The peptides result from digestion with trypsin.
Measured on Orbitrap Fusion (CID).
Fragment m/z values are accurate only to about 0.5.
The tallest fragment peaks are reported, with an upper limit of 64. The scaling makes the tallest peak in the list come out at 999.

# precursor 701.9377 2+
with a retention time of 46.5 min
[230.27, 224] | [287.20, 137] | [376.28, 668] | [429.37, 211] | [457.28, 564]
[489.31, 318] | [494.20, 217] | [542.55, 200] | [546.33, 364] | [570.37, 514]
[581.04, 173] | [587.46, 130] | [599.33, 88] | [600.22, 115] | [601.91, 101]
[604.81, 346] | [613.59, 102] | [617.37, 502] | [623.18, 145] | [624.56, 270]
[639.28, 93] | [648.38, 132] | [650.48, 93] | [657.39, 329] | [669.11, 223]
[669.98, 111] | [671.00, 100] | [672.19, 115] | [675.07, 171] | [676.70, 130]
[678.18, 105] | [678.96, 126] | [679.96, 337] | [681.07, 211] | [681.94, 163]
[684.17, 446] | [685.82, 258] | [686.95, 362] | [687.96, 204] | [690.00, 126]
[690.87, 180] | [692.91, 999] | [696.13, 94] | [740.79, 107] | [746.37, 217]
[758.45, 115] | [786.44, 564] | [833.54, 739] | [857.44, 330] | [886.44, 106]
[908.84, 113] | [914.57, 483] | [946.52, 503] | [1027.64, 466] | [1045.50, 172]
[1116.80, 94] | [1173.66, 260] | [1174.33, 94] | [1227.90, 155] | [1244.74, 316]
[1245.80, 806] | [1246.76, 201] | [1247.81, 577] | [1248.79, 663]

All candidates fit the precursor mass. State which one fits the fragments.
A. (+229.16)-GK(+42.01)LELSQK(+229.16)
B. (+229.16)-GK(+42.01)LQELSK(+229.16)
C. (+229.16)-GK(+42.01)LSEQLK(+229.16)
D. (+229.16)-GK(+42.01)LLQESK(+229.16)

Best fit: C
Matching b and y ions: 8 for A, 8 for B, 14 for C and 8 for D.

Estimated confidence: high
Peaks accounted for:
y1	376.28
y2	489.31
y3	617.37
y4	746.37
y5	833.54
y6	946.52
y7	1116.80
b1	287.20
b2	457.28
b3	570.37
b4	657.39
b5	786.44
b6	914.57
b7	1027.64
y3-H2O	599.33
a2	429.37
a5	758.45
prec-H2O 2+	692.91